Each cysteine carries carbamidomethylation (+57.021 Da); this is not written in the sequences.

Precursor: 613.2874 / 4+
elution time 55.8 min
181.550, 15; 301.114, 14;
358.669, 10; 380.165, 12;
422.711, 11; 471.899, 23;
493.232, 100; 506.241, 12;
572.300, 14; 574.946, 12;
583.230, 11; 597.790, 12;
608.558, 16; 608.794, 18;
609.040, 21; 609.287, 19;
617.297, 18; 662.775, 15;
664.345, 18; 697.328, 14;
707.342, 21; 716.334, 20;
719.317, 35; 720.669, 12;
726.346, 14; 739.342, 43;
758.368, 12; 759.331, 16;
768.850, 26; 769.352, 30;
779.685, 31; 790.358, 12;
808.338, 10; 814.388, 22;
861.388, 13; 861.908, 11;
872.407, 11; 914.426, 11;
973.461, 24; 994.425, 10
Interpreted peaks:
716.334	y7
358.669	y7²⁺
422.711	y8²⁺ +K
617.297	y11²⁺ +M[Oxidation]EL
739.342	y13²⁺ +PM[Oxidation]
493.232	y13³⁺
726.346	y19³⁺
779.685	y20³⁺ +C
759.331	b6
380.165	b6²⁺
872.407	b7 +I
973.461	b8 +T
707.342	y13-CH4SO²⁺
608.794	p-H2O⁴⁺
609.040	p-NH3⁴⁺
609.287	p-NH3⁴⁺ M+1
Plausible peptides:
- ICANHYITPM[Oxidation]M[Oxidation]ELKPNAGSDR 0.90
Formula: C102H164N30O34S3; Precursor mass error: +0.7 ppm; Bond coverage: 8 of 20; Source protein: Ran-specific GTPase-activating protein (Ranbp1, P34022); Protein positions: 98-118; Species: Mus musculus; Residues the ladder does not order: A3-Y6, P9-M10, M11-L13, P15-R21

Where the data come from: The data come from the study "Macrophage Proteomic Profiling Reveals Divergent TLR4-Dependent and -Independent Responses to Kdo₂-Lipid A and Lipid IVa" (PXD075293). Sample origin: Mus musculus. Urea lysis, TCEP reduction, iodoacetamide alkylation, overnight trypsin digestion, C18 ZipTip desalting; nano-LC C18 50 cm column, 190 min gradient, Orbitrap Fusion Eclipse, positive mode, data-dependent HCD, label-free. Sample details: strain: immortalized bone-marrow-derived macrophages (iBMDM); material: cells; genotype: wild type; treatment: Pam3CSK4 priming then transfected Kdo2-lipid A (double stimulation); time: 6 h priming then 24 h transfection. enzyme=trypsin. Fragmentation was carried out by HCD.